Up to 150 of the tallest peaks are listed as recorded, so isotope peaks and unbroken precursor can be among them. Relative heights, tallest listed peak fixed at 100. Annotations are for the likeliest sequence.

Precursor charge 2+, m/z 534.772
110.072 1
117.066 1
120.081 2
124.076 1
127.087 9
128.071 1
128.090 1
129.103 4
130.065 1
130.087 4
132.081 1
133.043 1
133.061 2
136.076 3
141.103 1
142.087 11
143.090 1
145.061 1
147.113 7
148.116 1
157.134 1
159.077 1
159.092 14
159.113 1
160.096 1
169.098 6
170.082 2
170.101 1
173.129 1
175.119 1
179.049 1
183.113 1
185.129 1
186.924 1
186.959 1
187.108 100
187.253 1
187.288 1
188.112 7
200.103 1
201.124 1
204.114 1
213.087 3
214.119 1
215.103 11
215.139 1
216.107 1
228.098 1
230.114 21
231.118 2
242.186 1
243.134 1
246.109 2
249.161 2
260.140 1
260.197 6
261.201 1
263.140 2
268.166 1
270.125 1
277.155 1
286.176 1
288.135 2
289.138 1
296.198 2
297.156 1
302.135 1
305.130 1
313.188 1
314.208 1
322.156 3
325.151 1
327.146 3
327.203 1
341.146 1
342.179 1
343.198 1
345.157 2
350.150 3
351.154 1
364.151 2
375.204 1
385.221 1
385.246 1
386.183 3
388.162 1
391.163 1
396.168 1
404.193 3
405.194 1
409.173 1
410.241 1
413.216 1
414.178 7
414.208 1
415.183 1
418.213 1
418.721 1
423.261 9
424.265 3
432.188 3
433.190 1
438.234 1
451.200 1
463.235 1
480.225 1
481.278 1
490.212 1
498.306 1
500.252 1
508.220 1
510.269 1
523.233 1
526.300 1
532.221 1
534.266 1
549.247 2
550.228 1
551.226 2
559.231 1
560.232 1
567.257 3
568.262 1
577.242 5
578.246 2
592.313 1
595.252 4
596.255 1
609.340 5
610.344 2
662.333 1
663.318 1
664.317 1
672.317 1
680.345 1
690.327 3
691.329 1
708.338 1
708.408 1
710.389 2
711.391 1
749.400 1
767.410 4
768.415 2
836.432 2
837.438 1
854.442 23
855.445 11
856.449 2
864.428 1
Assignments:
m/z 147.113: y1
m/z 260.197: y2
m/z 423.261: y3
m/z 609.340: y4
m/z 710.389: y5
m/z 767.410: y6
m/z 854.442: y7
m/z 215.103: b2
m/z 302.135: b3
m/z 129.103: y1-H2O
m/z 130.087: y1-NH3
m/z 242.186: y2-H2O
m/z 592.313: y4-NH3
m/z 749.400: y6-H2O
m/z 375.204: y6-H2O++
m/z 836.432: y7-H2O
m/z 418.721: y7-H2O++
m/z 341.146: b4-H2O
m/z 187.108: a2
m/z 117.066: int(SG-CO)
m/z 145.061: int(SG)
m/z 159.077: int(GT)
m/z 228.098: int(SGT-H2O)
m/z 246.109: int(SGT)
m/z 249.161: int(YL-CO)
m/z 260.140: int(TW-CO)
m/z 270.125: int(TW-H2O)
m/z 277.155: int(YL)
m/z 288.135: int(TW)
m/z 322.156: int(WY-CO)
m/z 327.146: int(GTW-H2O)
m/z 345.157: int(GTW)
m/z 350.150: int(WY)
m/z 432.188: int(SGTW)
m/z 433.190: int(TWY-H2O)
m/z 451.200: int(TWY)
m/z 463.235: int(WYL)
m/z 508.220: int(GTWY)
m/z 136.076: immonium Y
m/z 159.092: immonium W
m/z 148.116: y1 isotope
m/z 160.096: immonium W isotope
m/z 188.112: a2 isotope
m/z 216.107: b2 isotope
m/z 261.201: y2 isotope
m/z 289.138: int(TW) isotope
m/z 351.154: int(WY) isotope
m/z 424.265: y3 isotope
m/z 610.344: y4 isotope
m/z 711.391: y5 isotope
m/z 768.415: y6 isotope
m/z 837.438: y7-H2O isotope
m/z 855.445: y7 isotope
m/z 856.449: y7 2nd isotope
Best candidate: DVSGTWYLK
Confidence: 0.99
Bond coverage: 7 of 8; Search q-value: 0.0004; Measured neutral mass: 1067.529 Da; Residues whose order the peaks leave open: D1-V2

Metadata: The origin of the sample is Homo sapiens. Sample conditions: material: sputum. The peptides result from digestion with trypsin. Measurements were performed with Q Exactive HF as the instrument.